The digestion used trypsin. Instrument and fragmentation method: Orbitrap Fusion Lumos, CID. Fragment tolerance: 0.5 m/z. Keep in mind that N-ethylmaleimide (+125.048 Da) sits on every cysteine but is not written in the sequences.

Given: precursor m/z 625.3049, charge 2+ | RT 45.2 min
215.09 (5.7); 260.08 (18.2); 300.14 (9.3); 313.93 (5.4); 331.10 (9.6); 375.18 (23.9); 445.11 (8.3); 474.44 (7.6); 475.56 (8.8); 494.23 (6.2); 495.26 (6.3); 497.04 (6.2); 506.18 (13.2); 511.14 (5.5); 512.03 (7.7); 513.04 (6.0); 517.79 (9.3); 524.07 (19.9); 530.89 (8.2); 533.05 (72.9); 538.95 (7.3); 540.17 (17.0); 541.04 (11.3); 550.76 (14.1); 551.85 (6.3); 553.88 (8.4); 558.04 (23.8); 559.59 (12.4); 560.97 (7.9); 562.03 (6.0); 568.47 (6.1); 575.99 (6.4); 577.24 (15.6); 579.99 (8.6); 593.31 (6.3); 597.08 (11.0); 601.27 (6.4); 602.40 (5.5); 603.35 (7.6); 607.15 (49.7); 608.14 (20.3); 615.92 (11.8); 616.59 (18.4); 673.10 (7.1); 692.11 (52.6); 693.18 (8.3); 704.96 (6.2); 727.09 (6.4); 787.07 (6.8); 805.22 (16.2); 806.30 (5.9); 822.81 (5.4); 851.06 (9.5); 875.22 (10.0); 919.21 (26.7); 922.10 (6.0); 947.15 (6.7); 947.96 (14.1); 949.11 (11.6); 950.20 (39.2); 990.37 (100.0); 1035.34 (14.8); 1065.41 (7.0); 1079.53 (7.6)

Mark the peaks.
375.18	y_3
506.18	y_4
577.24	y_5
692.11	y_6
805.22	y_7
919.21	y_8
990.37	y_9
559.59	y_10 2+
260.08	b_2
331.10	b_3
445.11	b_4
558.04	b_5
673.10	b_6
875.22	b_8
313.93	b_3-NH3
540.17	b_5-H2O
727.09	b_7-NH3
693.18	y_6 isotope
806.30	y_7 isotope

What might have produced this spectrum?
{"MQANIDAMSIR": "99%"}

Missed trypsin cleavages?
Missed cleavages: none.